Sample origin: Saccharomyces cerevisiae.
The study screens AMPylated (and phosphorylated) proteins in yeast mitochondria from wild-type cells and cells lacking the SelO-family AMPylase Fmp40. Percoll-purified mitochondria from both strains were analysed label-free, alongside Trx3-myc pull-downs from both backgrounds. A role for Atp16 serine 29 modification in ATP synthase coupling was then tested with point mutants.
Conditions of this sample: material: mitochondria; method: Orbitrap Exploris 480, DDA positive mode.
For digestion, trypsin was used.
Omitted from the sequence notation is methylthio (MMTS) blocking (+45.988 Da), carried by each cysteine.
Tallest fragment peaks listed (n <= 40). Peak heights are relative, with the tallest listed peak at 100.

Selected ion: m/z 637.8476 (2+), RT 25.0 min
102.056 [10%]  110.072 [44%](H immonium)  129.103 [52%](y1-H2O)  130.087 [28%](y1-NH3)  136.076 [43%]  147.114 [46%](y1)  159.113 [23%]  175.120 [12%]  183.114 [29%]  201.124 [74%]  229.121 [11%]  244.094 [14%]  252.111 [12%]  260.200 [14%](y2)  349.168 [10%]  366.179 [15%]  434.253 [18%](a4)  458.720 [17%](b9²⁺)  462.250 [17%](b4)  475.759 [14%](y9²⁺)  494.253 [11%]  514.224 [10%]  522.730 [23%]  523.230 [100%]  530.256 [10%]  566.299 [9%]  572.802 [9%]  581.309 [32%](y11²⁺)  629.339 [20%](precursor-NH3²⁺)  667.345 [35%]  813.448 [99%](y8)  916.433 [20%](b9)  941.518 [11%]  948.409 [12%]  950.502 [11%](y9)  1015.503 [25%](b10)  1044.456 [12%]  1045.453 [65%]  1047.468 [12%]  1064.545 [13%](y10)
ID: LPNHPGGQDVIK
Match confidence: firm
Modified residues: none
Calculated mass: 1273.6779 Da
Mass error: +2.2 ppm
Protein match: L-lactate dehydrogenase (cytochrome) (CYB2, P00175)
Taxon: Saccharomyces cerevisiae
Peptide ends: one end was not made by the enzyme